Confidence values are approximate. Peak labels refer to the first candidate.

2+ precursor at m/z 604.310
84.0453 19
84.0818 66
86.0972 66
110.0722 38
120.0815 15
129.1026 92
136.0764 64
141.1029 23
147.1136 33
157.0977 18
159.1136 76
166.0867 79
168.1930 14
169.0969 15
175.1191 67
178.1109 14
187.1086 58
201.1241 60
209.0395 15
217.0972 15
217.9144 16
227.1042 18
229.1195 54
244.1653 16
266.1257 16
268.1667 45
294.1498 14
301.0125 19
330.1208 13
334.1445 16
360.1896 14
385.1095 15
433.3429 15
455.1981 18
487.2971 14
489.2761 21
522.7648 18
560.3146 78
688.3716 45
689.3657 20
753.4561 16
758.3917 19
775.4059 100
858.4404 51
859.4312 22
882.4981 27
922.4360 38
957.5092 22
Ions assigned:
mz,ion
175.1191,y1 +R
489.2761,y4 +NSL
560.3146,y5 +A
688.3716,y6 +Q
775.4059,y7 +S
922.4360,y8 +M(+15.99)
187.1086,b2 +VS
858.4404,y8-CH4SO
957.5092,y9-CH4SO
169.0969,b2-H2O
268.1667,b3-H2O
159.1136,a2
334.1445,internal SVM(+15.99)
84.0453,imm(Q-NH3)
86.0972,imm(L/I)
Candidate: VSVM(+15.99)SQANSLR, probability 99%
Mods: oxidation on M4; Calculated monoisotopic mass: 1206.6027 Da; Explained intensity: 44%; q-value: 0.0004; Source protein: Cell shape-determining protein MreB (mreB, A0A0K2G8L5); Observed mass: 1206.605 Da

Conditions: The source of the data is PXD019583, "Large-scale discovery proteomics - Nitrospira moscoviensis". The sample originates from Nitrospira moscoviensis. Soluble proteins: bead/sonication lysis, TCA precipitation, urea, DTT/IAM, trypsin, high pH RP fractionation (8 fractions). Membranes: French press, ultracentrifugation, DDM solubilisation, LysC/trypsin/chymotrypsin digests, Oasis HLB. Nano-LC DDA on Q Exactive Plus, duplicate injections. Sample conditions: strain: M-1; genome: NZ_CP011801.1; material: cells; medium: NOB mineral salts medium with nitrite; setting: membrane bioreactor, steady state; extract: membrane protein fraction (DDM solubilised). The proteins were cleaved with trypsin.